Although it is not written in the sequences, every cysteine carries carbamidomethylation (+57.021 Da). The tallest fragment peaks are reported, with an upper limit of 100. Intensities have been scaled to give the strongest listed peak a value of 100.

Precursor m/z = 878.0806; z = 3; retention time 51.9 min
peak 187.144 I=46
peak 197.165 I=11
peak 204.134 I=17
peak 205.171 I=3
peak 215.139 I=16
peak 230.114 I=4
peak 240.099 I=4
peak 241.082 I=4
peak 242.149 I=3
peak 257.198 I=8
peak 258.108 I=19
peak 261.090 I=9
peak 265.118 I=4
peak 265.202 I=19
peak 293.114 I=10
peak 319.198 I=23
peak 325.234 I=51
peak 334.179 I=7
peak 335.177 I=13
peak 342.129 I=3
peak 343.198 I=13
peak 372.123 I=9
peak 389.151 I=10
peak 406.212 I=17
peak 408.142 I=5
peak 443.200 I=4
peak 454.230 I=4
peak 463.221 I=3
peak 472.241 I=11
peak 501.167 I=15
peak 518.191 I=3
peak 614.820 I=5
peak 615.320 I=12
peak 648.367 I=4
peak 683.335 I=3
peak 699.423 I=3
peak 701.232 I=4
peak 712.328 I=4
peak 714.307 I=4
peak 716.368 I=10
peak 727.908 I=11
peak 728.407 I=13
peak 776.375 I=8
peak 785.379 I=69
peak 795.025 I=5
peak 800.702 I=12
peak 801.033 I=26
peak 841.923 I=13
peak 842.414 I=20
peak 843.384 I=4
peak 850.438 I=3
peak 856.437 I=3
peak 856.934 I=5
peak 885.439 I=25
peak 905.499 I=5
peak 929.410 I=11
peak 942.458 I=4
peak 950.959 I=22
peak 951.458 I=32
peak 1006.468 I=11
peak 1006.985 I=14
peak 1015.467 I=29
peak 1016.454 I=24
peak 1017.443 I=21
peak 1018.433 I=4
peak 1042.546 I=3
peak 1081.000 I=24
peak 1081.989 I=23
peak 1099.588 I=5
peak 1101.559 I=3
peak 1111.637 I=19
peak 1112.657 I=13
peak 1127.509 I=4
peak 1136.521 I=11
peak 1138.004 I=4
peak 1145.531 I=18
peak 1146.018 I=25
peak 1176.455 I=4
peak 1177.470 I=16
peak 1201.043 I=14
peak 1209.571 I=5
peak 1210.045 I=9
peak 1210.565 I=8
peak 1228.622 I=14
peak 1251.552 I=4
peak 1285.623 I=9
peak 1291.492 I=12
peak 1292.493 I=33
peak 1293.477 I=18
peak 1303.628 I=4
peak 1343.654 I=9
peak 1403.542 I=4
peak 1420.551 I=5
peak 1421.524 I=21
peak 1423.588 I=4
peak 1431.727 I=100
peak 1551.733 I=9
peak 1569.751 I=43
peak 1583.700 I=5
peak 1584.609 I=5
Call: TLQEMEMSLPEDEGHTRTLDTAK
Chance of being right: 0.99
Mods: none | Theoretical neutral mass: 2631.2156 Da | Backbone bonds with an ion: 12 of 22 | Protein match: Bromodomain-containing protein 7 (BRD7, Q9NPI1) | Species: Homo sapiens | Measured neutral mass: 2631.220 Da
Fragment matches: 187.144: a2, 215.139: b2, 319.198: y3, 342.129: int(PED), 343.198: b3, 389.151: int(QEM), 454.230: b4-H2O, 472.241: b4, 518.191: int(QEME), 614.820: y11++, 714.307: b6-H2O, 776.375: y14-H2O++, 785.379: y14++, 841.923: y15++, 885.439: y16++, 905.499: y8, 950.959: y17++, 951.458: y17++ isotope, 1006.468: y18-H2O++, 1081.000: y19++, 1099.588: y10, 1136.521: y20-H2O++, 1145.531: y20++, 1201.043: y21-NH3++, 1228.622: y11, 1343.654: y12, 1551.733: y14-H2O, 1569.751: y14

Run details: Sample species: Homo sapiens. The digesting enzyme was trypsin. These are HCD spectra.